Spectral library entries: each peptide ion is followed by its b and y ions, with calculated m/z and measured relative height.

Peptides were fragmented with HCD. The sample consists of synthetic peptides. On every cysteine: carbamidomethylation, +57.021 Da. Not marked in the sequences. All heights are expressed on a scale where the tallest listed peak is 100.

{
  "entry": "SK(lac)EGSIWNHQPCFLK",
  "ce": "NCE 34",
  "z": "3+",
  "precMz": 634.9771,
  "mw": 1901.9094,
  "masses": [147.113, 260.197, 288.155, 407.265, 417.198, 556.262, 561.251, 620.291, 743.867, 860.415, 929.466],
  "heights": [56, 30, 100, 18, 25, 5, 2, 4, 9, 4, 18],
  "annotation": ["y1", "y2", "b2", "y3", "b3", "b9++", "b5", "b10++", "y12++", "b7", "y7"]
}

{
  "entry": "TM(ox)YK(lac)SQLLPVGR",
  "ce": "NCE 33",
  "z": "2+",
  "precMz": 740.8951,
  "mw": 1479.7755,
  "masses": [175.119, 428.262, 541.346, 654.430, 699.302, 782.488, 827.360, 940.444, 1053.529],
  "heights": [42, 86, 92, 77, 14, 100, 13, 17, 8],
  "annotation": ["y1", "y4", "y5", "y6", "b5", "y7", "b6", "b7", "b8"]
}

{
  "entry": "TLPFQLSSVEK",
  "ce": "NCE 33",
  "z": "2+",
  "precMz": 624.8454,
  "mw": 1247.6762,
  "masses": [147.113, 215.139, 276.155, 312.192, 375.224, 462.256, 469.253, 517.779, 549.288, 574.322, 662.372, 790.430, 937.499, 1034.552],
  "heights": [18, 34, 10, 1, 5, 12, 4, 100, 32, 2, 50, 73, 74, 100],
  "annotation": ["y1", "b2", "y2", "b3", "y3", "y4", "y8++", "y9++", "y5", "y10++", "y6", "y7", "y8", "y9"]
}

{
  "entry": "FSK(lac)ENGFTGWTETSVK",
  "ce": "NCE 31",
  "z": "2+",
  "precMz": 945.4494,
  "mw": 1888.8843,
  "masses": [147.113, 235.108, 246.181, 333.213, 434.261, 435.224, 454.230, 563.304, 564.266, 664.351, 678.309, 728.341, 735.331, 779.346, 850.430, 871.915, 882.399, 907.452, 983.447, 1008.500, 1040.468, 1155.568, 1212.589, 1326.632, 1455.675, 1557.686, 1655.791],
  "heights": [26, 18, 14, 23, 33, 28, 1, 24, 20, 48, 1, 5, 4, 1, 15, 2, 100, 36, 2, 63, 5, 18, 35, 39, 26, 1, 3],
  "annotation": ["y1", "b2", "y2", "y3", "y4", "b3", "y8++", "y5", "b4", "y6", "b5", "y13++", "b6", "b13++", "y7", "y15++", "b7", "y8", "b8", "y9", "b9", "y10", "y11", "y12", "y13", "b13", "y14"]
}

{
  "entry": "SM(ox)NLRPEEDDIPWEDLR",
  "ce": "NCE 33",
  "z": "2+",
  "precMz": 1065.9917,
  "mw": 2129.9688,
  "masses": [175.119, 288.203, 403.230, 815.405, 928.489, 1043.516, 1203.495, 1513.681],
  "heights": [25, 100, 5, 11, 42, 21, 13, 21],
  "annotation": ["y1", "y2", "y3", "y6", "y7", "y8", "b10", "y12"]
}

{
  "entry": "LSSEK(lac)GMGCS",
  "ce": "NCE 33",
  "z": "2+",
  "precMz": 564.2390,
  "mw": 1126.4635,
  "masses": [106.050, 201.123, 288.155, 309.161, 323.102, 337.671, 417.198, 511.164, 617.314, 674.336, 805.376, 862.398],
  "heights": [50, 57, 8, 7, 100, 14, 42, 14, 26, 66, 16, 8],
  "annotation": ["y1", "b2", "b3", "b5++", "y3", "b6++", "b4", "y5", "b5", "b6", "b7", "b8"]
}

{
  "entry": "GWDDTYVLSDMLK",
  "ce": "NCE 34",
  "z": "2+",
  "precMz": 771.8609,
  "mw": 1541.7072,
  "masses": [147.113, 244.108, 260.197, 359.135, 391.237, 474.162, 506.264, 575.210, 593.296, 706.380, 805.449, 968.512, 1069.560, 1184.587, 1299.614],
  "heights": [27, 100, 19, 18, 22, 6, 19, 7, 50, 69, 50, 36, 19, 19, 39],
  "annotation": ["y1", "b2", "y2", "b3", "y3", "b4", "y4", "b5", "y5", "y6", "y7", "y8", "y9", "y10", "y11"]
}